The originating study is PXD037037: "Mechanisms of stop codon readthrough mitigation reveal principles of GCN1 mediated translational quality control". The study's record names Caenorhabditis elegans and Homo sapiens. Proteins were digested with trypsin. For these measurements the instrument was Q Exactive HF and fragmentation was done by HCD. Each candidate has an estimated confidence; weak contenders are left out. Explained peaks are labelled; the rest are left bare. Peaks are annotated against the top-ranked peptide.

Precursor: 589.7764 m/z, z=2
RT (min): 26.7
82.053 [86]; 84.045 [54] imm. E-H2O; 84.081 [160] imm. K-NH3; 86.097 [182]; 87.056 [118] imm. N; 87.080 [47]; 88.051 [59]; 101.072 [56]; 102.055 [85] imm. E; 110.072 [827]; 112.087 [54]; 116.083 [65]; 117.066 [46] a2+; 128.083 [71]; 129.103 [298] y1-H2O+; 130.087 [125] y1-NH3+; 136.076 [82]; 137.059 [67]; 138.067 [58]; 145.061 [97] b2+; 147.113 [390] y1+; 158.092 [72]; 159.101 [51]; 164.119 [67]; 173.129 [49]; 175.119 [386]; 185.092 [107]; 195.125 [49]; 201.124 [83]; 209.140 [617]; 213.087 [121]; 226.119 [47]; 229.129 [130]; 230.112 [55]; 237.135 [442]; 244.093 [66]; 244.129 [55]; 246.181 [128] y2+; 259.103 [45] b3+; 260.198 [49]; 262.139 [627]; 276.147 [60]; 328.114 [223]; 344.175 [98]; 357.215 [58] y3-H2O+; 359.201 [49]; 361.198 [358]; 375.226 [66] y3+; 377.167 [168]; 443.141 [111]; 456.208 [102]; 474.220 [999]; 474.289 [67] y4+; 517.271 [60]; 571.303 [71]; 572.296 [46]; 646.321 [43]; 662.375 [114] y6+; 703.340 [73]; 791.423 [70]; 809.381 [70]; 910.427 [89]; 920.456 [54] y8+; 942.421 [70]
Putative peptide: SGNEESTVEVK, 0.90
Mods: none
Molecular formula: C47H79N13O22
Theoretical neutral mass: 1177.5463 Da
Error: -6.8 ppm
Explained intensity: 20%
Protein match: Protein CASC3 (casc-3, G5EDE4)
Location: 14-24
Taxon: Caenorhabditis elegans
Measured neutral mass: 1177.538 Da
Residues whose order the peaks leave open: S1-G2, S6-T7